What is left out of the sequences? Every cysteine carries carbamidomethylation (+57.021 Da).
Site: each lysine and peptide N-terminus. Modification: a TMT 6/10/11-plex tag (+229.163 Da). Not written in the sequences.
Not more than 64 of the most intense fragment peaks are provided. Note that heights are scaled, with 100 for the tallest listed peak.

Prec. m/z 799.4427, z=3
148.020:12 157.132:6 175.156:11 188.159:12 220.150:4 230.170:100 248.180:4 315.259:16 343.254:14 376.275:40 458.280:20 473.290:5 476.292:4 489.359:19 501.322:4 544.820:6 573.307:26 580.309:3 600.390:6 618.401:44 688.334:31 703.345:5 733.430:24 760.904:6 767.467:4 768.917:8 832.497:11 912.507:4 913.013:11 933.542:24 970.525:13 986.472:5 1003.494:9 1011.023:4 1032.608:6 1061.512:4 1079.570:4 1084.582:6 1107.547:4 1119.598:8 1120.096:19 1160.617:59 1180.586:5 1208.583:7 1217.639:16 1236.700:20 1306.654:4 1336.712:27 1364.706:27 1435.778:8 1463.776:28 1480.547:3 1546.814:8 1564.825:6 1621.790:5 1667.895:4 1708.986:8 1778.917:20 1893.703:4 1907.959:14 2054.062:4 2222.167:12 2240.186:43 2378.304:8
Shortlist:
1) IDDDKDGFVTVDELK (99%)
Backbone bonds with an ion: 13 of 14 | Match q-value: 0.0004 | From protein: Calumenin (Calu, O35887) | Residues whose order the peaks leave open: K5-D6
Explained peaks: 230.17: whole tag | 315.26: a1 | 343.25: b1 | 376.28: y1 | 458.28: b2 | 473.29: int DK | 489.36: y2 | 573.31: b3 | 600.39: y3-H2O | 618.40: y3 | 688.33: b4 | 703.35: int DDDK | 733.43: y4 | 832.50: y5 | 912.51: y12++ | 933.54: y6 | 1011.02: b14++ | 1032.61: y7 | 1160.62: b6 | 1217.64: b7 | 1236.70: y9 | 1336.71: a8 | 1364.71: b8 | 1435.78: a9 | 1463.78: b9 | 1546.81: b10-H2O | 1564.83: b10 | 1708.99: y11 | 1778.92: b12 | 1907.96: b13 | 2054.06: y14

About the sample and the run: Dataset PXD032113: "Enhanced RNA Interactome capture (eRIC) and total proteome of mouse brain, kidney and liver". Sample source (organism): Mus musculus. Sample conditions: strain: C57BL/6J; genotype: wild type. enzyme=trypsin. Data were collected on Orbitrap Fusion Lumos.